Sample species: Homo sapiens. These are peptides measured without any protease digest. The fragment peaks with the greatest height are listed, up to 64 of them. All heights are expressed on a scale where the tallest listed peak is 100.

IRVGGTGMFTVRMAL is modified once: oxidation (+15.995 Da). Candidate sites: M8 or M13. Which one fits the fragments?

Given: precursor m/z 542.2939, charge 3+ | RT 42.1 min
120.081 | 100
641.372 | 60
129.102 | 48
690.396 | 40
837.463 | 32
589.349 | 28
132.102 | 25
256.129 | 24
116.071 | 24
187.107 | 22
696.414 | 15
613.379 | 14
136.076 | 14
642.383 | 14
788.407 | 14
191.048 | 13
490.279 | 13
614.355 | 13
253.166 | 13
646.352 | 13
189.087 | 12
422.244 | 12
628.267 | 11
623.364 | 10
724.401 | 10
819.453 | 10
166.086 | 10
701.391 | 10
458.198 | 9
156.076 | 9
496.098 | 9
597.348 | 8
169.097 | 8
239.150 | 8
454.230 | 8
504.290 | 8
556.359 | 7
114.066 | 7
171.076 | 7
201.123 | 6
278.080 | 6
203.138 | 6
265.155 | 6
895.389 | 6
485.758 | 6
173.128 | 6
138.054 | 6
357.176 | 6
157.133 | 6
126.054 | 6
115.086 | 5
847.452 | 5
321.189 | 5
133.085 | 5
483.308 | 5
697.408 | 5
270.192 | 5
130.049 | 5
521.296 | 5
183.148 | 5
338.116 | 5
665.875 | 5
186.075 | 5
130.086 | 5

It is on M8, making the peptide IRVGGTGM(ox)FTVRMAL. The modification must be on M8, not on M13, to fit y5 at 589.349, y6 at 690.396 and y7 at 837.463.

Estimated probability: 99%
Assignments: [(120.081, "Imm-F"), (132.102, "y1"), (173.128, "internal TV-CO"), (201.123, "internal TV"), (203.138, "y2"), (253.166, "b2-NH3"), (270.192, "b2"), (321.189, "b7++"), (483.308, "b5"), (490.279, "y4"), (504.290, "internal FTVR"), (589.349, "y5"), (613.379, "a7"), (623.364, "b7-H2O"), (641.372, "b7"), (646.352, "b12++"), (690.396, "y6"), (788.407, "b8"), (819.453, "y7-H2O"), (837.463, "y7")]